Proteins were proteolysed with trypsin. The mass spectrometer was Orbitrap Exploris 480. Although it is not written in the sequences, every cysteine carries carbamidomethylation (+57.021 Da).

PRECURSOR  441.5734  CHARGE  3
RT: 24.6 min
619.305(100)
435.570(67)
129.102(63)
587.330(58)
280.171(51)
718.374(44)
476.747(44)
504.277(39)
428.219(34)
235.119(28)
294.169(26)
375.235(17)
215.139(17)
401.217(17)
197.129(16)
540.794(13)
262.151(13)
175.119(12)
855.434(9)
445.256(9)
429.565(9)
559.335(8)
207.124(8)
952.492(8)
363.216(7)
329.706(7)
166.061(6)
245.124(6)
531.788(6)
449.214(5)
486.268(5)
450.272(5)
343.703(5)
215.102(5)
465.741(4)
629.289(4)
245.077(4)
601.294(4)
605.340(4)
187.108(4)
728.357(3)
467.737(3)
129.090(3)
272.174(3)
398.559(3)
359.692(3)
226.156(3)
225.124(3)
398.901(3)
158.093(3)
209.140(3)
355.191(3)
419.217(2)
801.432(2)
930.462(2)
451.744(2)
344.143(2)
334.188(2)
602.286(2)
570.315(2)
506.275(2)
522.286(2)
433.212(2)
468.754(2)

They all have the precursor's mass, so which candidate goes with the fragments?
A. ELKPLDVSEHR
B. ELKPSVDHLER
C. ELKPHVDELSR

C = ELKPHVDELSR.

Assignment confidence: 0.99
Peak assignments: y5 = 619.305, precursor-H2O+++ = 435.570, b5-H2O = 587.330, y6 = 718.374, y8++ = 476.747, y4 = 504.277, y7++ = 428.219, int PH = 235.119, b5-H2O++ = 294.169, y3 = 375.235, a2 = 215.139, b7-H2O++ = 401.217, y9++ = 540.794, y2 = 262.151, y1 = 175.119, y7 = 855.434, int PH-CO = 207.124, y8 = 952.492, int KPH = 363.216, y2-NH3 = 245.124, y9-H2O++ = 531.788, int PHVD = 449.214, y4-H2O = 486.268, b4-H2O = 450.272, b6-H2O++ = 343.703, int VD = 215.102, b8-H2O++ = 465.741, int DE = 245.077, y5-H2O = 601.294, b5 = 605.340, int VD-CO = 187.108, y8-H2O++ = 467.737, y10+++ = 398.559, y6++ = 359.692, int KP = 226.156, b2-H2O = 225.124, y1-NH3 = 158.093, y7-H2O++ = 419.217, b7-H2O = 801.432, b8-H2O = 930.462, int VDE = 344.143, int PHV = 334.188